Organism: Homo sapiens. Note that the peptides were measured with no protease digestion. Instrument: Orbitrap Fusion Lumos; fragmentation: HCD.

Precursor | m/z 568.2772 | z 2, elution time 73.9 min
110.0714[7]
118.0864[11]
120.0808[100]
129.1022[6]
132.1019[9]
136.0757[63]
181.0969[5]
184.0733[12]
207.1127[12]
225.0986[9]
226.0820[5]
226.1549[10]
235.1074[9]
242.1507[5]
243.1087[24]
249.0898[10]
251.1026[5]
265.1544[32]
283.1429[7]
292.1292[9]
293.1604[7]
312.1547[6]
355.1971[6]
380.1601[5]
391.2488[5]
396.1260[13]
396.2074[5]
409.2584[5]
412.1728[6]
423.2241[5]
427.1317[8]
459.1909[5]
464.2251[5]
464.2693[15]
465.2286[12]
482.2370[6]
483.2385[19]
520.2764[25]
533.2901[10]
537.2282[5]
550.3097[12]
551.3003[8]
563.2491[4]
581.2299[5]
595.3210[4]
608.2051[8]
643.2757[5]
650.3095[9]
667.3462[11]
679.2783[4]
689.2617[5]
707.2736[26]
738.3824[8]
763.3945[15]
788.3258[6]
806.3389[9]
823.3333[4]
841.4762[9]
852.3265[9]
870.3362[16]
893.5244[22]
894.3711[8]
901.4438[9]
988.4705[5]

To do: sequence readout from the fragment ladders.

From precursor m/z 568.2772 and charge 2+, the neutral mass comes to 1134.540 Da.

y series read C-terminus first; origin at water plus a proton (19.018):
y? 423.2241: +404.2063 = a gap, not read here
y? 520.2764: +97.0523 = P
y? 667.3462: +147.0698 = F
y? 738.3824: +71.0362 = A
y? 901.4438: +163.0614 = Y
y? 988.4705: +87.0267 = S
Remainder from the last y ion to MH+: 147.08 = F

These steps get as far as FSYAFP(404.2063 Da), leaving the gaps open.

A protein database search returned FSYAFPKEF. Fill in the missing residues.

404.2063: KEF, 404.206 by calculation
Total: 1134.539 Da calculated, 1134.540 Da from the precursor.

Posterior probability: 0.99
Fragment assignments: y3 at 423.2241, y4 at 520.2764, y5 at 667.3462, y6 at 738.3824, y7 at 901.4438, y8 at 988.4705, b2 at 235.1074, b3-H2O at 380.1601, a2 at 207.1127, internal PKE at 355.1971, imm. F at 120.0808, imm. Y at 136.0757